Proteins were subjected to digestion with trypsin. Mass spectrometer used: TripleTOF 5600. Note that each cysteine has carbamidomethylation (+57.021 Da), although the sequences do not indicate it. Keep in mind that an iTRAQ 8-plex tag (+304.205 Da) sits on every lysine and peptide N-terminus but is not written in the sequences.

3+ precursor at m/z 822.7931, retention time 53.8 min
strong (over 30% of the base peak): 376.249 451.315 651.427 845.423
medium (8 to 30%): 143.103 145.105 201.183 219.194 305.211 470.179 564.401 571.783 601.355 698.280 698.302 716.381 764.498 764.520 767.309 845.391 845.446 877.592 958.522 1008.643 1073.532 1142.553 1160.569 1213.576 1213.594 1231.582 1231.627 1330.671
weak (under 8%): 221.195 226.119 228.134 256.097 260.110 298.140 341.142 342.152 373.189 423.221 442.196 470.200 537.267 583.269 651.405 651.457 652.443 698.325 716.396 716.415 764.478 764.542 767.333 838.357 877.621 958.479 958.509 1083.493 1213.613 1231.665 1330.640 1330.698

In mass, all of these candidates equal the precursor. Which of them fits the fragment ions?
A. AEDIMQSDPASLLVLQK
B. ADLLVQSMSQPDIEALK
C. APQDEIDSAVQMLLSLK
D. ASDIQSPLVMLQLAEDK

Option C, APQDEIDSAVQMLLSLK. Series b and y, matched ions: 2 for A, 4 for B, 15 for C and 2 for D.

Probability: 99%
Assigned peaks: 376.249 b1+; 451.315 y1+; 651.427 y3+; 845.423 b5+; 1231.627 b9+; 564.401 y2+; 764.520 y4+; 1213.594 b9-H2O+; 1160.569 b8+; 1330.671 b10+; 1142.553 b8-H2O+; 601.355 b3+; 305.211 cleaved tag; 716.381 b4+; 877.592 y5+; 1073.532 b7+; 1008.643 y6+; 228.134 int VQ; 958.509 b6+; 341.142 int PQD; 583.269 int PQDEI; 226.119 int PQ; 373.189 int QML